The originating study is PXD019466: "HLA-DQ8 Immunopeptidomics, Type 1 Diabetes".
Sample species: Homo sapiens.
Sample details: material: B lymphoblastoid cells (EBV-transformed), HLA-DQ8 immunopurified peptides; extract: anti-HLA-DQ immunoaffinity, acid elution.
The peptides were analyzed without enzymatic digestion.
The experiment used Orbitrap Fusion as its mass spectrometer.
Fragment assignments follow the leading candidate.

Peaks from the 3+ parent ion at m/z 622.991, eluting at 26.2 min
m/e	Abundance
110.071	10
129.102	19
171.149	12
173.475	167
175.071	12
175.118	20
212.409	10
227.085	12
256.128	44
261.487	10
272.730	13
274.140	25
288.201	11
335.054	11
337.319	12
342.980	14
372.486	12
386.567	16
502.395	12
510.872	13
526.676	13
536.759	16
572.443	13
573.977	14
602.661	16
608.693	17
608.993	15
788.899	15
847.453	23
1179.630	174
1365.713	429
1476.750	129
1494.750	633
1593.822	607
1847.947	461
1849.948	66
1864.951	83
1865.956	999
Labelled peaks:
110.071  immonium H
175.071  b2
175.118  y1
256.128  b3-H2O
274.140  b3
788.899  y13-NH3^2
1179.630  y10
1365.713  y11
1476.750  y12-H2O
1494.750  y12
1593.822  y13
Proposed sequence: SSVVEWTQAPKERGHR 90%
Mods: none
Formula: C80H127N27O25
From protein: TBC1 domain family member 15 (TBC1D15, Q8TC07)
Residues: 71-86
Stretches of unproven order: T7-H15